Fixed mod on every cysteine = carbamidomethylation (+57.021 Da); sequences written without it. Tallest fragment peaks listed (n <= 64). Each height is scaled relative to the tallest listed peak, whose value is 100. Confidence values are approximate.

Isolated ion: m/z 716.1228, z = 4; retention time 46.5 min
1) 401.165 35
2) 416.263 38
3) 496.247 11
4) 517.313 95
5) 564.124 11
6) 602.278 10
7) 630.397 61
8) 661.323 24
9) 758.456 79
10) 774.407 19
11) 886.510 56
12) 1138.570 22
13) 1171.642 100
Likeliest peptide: AAEEIIFGDSEVTTGAVGDLQQITGLAR - fairly confident
Modified residues: none; Theoretical neutral mass: 2860.4454 Da; Precursor error: +5.8 ppm; Intensity explained: 88%; Observed mass: 2860.462 Da; Residues the ladder does not order: A1-E4, I5-F7, G8-V17, G18-L20, G25-R28
Fragment ions:
m/z 401.17: b4
m/z 416.26: y4
m/z 496.25: b5-H2O
m/z 517.31: y5
m/z 630.40: y6
m/z 758.46: y7
m/z 774.41: b7
m/z 886.51: y8
m/z 1171.64: y11

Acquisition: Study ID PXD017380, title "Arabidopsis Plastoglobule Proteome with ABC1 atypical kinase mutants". The sample is from Arabidopsis thaliana. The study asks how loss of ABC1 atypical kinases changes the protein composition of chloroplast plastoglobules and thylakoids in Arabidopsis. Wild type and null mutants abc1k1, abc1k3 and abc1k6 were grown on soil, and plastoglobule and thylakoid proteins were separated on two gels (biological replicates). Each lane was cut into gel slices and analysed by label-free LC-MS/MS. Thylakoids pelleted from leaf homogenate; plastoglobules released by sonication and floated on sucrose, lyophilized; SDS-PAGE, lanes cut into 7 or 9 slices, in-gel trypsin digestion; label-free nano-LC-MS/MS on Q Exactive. Sample conditions: strain: Col-0; time: 2.5 weeks growth; medium: soil, 16 hour photoperiod. Proteolysis was carried out with trypsin. The data come from Q Exactive.